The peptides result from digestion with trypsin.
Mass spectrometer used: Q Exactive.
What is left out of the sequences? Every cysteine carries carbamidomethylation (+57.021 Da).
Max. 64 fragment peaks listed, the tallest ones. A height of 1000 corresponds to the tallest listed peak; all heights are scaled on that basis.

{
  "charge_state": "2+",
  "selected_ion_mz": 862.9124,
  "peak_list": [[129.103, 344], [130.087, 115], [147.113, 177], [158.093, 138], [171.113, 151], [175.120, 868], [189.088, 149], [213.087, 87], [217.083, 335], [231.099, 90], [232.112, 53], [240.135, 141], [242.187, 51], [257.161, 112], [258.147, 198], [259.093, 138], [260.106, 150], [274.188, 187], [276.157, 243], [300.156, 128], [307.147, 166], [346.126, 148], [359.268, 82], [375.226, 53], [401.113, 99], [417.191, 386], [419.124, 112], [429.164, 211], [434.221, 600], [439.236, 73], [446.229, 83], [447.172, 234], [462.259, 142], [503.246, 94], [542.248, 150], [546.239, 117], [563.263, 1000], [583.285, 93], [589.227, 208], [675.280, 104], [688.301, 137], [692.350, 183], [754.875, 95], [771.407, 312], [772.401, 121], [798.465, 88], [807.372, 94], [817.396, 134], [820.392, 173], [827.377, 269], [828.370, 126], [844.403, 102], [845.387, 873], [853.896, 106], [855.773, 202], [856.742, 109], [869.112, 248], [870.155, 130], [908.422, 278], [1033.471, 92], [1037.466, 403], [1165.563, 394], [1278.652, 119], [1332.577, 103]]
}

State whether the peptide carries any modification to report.
The answer is no.

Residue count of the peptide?
15 amino acid residues.

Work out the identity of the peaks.
147.113  y1 +K
276.157  y2 +E
375.226  y3 +V
462.259  y4 +S
692.350  y6 +TE
807.372  y7 +D
908.422  y8 +T
1037.466  y9 +E
1165.563  y10 +K
583.285  y10^2
1278.652  y11 +L
754.875  y13^2 +ET
217.083  b2 +SE
346.126  b3 +E
447.172  b4 +T
817.396  b7 +LKE
1033.471  b9 +TD
129.103  y1-H2O
130.087  y1-NH3
258.147  y2-H2O
429.164  b4-H2O
542.248  b5-H2O
1332.577  b12-H2O
189.088  a2
853.896  p-H2O^2

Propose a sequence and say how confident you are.
SEETLKETDTESVEK
Chance of being right: 99%

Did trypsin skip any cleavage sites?
The peptide has 1, after K6.

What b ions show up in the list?
b2, b3, b4, b7 and b9.

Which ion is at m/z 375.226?
The signal at m/z 375.226 is annotated y3: the last 3 residues (VEK), charge 1+.

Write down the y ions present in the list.
y1, y2, y3, y4, y6, y7, y8, y9, y10, y11 and y13.